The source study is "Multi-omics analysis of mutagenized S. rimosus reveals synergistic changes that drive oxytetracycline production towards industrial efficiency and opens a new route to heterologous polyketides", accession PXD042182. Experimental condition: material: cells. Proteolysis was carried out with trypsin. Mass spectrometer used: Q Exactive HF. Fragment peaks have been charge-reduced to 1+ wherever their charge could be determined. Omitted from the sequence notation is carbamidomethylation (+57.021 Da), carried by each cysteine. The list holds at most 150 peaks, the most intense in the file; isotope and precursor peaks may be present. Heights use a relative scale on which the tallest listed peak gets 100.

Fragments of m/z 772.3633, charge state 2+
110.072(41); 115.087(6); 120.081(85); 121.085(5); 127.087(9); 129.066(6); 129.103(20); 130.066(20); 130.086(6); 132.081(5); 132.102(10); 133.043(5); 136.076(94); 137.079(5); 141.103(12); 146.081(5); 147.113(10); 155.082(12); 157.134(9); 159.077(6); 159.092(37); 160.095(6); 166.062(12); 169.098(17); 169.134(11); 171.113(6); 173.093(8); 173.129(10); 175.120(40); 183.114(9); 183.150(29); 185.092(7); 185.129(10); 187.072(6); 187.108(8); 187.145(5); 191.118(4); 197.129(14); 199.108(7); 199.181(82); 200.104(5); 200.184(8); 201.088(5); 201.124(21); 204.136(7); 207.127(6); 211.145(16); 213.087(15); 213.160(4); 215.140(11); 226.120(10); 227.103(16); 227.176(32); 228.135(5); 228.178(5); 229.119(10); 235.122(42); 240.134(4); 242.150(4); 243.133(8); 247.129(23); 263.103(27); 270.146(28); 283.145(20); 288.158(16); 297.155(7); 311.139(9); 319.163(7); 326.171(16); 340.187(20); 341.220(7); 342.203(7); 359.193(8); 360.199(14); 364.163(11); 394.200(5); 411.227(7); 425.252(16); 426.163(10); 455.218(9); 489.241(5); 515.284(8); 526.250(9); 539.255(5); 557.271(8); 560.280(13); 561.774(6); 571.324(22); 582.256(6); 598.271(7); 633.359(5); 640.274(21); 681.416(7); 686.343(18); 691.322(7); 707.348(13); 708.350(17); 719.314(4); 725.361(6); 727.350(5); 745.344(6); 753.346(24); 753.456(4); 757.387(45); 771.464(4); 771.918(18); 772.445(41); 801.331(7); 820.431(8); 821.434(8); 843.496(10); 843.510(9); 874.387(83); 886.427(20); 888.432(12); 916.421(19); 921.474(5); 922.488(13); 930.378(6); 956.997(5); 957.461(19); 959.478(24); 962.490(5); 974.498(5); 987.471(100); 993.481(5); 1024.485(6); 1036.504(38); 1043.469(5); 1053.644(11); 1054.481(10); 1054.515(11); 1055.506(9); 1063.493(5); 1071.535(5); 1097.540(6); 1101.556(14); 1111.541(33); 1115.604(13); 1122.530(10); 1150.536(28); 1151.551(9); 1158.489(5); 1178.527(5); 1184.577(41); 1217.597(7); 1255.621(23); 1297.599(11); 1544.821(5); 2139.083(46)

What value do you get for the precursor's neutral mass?
Taking the proton mass 1.00728 off the m/z and then multiplying by 2 gives 1542.712 Da.

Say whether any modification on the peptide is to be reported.
No, nothing to report.

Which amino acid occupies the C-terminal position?
Leucine or isoleucine, written L/I.

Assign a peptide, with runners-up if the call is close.
PHPHEFELYFDI - 99%

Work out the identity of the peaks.
110.072 Imm-H, 120.081 Imm-F, 121.085 Imm-F iso1, 132.102 y_1, 136.076 Imm-Y, 137.079 Imm-Y iso1, 207.127 a_2, 229.119 y_2-H2O, 235.122 b_2, 247.129 y_2, 364.163 internal PHE, 394.200 y_3, 539.255 y_4-H2O, 598.271 b_5, 640.274 internal PHEFE, 745.344 b_6, 874.387 b_7, 959.478 a_8, 987.471 b_8, 1150.536 b_9, 1297.599 b_10

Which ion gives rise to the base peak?
m/z 987.471 is due to b_8, that is, the first 8 residues (PHPHEFEL), charge 1+.

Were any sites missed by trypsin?
None.

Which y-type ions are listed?
y1, y2 and y3.